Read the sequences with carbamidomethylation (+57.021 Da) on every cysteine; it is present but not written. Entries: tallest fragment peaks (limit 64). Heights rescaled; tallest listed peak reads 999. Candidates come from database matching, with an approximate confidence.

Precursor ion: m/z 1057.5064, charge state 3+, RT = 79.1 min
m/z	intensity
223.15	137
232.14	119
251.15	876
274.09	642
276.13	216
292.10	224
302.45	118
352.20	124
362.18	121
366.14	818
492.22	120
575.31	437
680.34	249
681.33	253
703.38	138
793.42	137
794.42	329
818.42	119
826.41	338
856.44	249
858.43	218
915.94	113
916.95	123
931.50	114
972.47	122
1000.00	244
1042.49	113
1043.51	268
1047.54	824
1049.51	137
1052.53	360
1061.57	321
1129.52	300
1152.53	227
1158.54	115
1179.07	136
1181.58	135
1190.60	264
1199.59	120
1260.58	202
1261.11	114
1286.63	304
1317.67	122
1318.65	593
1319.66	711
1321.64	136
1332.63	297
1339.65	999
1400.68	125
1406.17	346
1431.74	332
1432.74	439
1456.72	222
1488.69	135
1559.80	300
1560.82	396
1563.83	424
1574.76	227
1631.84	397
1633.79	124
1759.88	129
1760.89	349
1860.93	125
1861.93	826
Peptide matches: no confident match
Neutral mass: 3169.497 Da

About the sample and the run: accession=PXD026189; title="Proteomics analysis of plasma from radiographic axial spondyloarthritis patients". Species: Homo sapiens. Experimental condition: material: depleted plasma; time: baseline; treatment: none (pre-treatment); clinical group: axial spondyloarthritis, responder. Digestion of the proteins employed trypsin. Source instrument: Q Exactive HF.